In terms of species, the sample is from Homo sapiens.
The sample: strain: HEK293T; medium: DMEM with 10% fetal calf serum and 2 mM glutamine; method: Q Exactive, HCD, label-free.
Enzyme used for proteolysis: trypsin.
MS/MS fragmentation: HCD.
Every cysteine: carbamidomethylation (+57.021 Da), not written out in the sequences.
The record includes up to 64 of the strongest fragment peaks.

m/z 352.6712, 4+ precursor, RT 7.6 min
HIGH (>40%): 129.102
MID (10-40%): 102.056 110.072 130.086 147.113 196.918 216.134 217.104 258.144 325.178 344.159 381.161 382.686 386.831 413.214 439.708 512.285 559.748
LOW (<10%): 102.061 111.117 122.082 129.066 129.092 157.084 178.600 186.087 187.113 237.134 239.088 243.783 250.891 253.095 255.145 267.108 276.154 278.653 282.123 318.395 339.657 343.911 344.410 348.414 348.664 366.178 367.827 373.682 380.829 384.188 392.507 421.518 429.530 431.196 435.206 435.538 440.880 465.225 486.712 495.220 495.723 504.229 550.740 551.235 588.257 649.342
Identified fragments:
  147.113 y(1)
  276.154 y(2)
  413.214 y(3)
  512.285 y(4)
  649.342 y(5)
  325.178 y(5)++
  382.686 y(6)++
  439.708 y(7)++
  504.229 y(8)++
  440.880 y(11)+++
  216.134 b(2)
  129.102 y(1)-H2O
  130.086 y(1)-NH3
  258.144 y(2)-H2O
  373.682 y(6)-H2O++
  431.196 y(7)-NH3++
  495.220 y(8)-H2O++
  559.748 y(9)-NH3++
  588.257 y(10)-NH3++
  255.145 b(3)-H2O
  384.188 b(4)-NH3
  348.414 prec-NH3++++
  366.178 internal-VHE
  102.056 E immonium
  110.072 H immonium
  348.664 prec-NH3++++ isotope
Peptide: SKGQENDHVHEK
Posterior probability: 99%
Mods: none
Molecular formula: C57H90N20O22
Precursor error: +1.3 ppm
Share of listed intensity explained: 58%
Backbone bonds with an ion: 10 of 11
Precursor neutral mass: 1406.656 Da
Residues whose order the peaks leave open: G3-Q4